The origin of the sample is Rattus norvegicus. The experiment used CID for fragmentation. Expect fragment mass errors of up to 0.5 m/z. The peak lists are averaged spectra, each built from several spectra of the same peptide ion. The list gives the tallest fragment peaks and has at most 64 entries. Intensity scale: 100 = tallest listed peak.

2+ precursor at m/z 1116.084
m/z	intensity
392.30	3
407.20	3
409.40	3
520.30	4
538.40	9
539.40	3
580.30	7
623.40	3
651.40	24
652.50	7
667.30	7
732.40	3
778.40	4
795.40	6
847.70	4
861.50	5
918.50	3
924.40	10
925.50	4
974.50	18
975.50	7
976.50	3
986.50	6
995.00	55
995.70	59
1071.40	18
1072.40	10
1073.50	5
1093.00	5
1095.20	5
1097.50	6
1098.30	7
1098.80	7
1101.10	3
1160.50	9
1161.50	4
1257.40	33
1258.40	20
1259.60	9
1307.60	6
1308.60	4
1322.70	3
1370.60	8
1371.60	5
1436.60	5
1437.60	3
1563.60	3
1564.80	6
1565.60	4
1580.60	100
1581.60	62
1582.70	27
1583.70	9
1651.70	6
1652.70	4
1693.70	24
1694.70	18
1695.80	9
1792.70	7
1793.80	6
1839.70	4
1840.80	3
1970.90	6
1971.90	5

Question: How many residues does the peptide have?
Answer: The peptide is 20 residues long.

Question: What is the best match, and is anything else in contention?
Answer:
  IEPVVLPLLWFEQSGMMGGK, high

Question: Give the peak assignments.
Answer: 392.30 = y4 | 580.30 = y6 | 667.30 = y7 | 795.40 = y8 | 924.40 = y9 | 1071.40 = y10 | 1257.40 = y11 | 1370.60 = y12 | 1580.60 = y14 | 1693.70 = y15 | 1792.70 = y16 | 995.00 = y18++ | 538.40 = b5 | 651.40 = b6 | 861.50 = b8 | 974.50 = b9 | 1160.50 = b10 | 1307.60 = b11 | 1436.60 = b12 | 1564.80 = b13 | 1651.70 = b14 | 778.40 = y8-NH3 | 1563.60 = y14-NH3 | 520.30 = b5-H2O | 623.40 = a6 | 539.40 = b5 13C | 652.50 = b6 13C | 925.50 = y9 13C | 975.50 = b9 13C | 1072.40 = y10 13C | 1161.50 = b10 13C | 1258.40 = y11 13C | 1308.60 = b11 13C | 1371.60 = y12 13C | 1437.60 = b12 13C | 1581.60 = y14 13C | 1652.70 = b14 13C | 1694.70 = y15 13C | 1793.80 = y16 13C

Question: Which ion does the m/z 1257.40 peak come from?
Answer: The identity of the m/z 1257.40 peak is y11: the last 11 residues (WFEQSGMMGGK), charge 1+.